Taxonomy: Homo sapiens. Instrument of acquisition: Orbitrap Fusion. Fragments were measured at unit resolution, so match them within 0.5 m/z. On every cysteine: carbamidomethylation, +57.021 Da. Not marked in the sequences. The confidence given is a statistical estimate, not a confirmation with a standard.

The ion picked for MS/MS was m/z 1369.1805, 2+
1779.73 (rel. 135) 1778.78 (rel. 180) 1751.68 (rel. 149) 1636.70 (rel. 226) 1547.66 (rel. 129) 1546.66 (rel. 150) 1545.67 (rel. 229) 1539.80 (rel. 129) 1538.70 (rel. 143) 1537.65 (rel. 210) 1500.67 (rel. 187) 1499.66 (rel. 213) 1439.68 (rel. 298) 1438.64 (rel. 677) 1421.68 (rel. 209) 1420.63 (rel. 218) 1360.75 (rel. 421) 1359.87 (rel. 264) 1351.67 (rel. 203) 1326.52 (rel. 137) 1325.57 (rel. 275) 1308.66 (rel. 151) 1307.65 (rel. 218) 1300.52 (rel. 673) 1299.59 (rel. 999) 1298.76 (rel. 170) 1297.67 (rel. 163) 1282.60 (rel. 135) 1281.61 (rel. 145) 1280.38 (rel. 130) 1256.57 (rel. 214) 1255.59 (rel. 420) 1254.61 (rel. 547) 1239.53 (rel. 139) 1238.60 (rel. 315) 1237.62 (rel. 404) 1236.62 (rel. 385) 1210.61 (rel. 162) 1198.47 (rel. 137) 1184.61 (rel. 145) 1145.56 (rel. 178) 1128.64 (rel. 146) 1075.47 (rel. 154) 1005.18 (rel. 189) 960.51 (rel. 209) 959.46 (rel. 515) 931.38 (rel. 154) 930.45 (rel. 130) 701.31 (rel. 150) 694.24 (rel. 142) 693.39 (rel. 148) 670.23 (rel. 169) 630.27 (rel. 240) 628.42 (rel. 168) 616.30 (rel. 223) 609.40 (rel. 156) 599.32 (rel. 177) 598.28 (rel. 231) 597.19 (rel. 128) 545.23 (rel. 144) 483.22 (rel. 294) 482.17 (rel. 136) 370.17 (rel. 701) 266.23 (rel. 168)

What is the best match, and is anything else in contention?
TSENLALTGVDHSLPQDGSNAFISQK(+8) (very strong)

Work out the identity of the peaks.
370.17 y3 | 483.22 y4 | 545.23 b5 | 598.28 b6-H2O | 616.30 b6 | 630.27 y5 | 701.31 y6 | 959.46 y9 | 960.51 y9 iso1 | 1005.18 y19++ | 1184.61 b23++ or y11-H2O | 1210.61 y23++ or a12 | 1281.61 y12-H2O | 1299.59 y12 | 1300.52 y12 iso1 | 1307.65 b13-H2O | 1308.66 b13-H2O iso1 | 1325.57 b13 | 1326.52 b13 iso1 | 1420.63 b14-H2O | 1421.68 b14-H2O iso1 | 1438.64 b14 | 1439.68 b14 iso1 | 1499.66 y14 | 1500.67 y14 iso1 | 1636.70 y15 | 1751.68 y16 | 1778.78 b17 | 1779.73 b17 iso1

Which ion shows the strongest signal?
m/z: 1299.59 | Ion: y12 | Description: the last 12 residues (PQDGSNAFISQK), charge 1+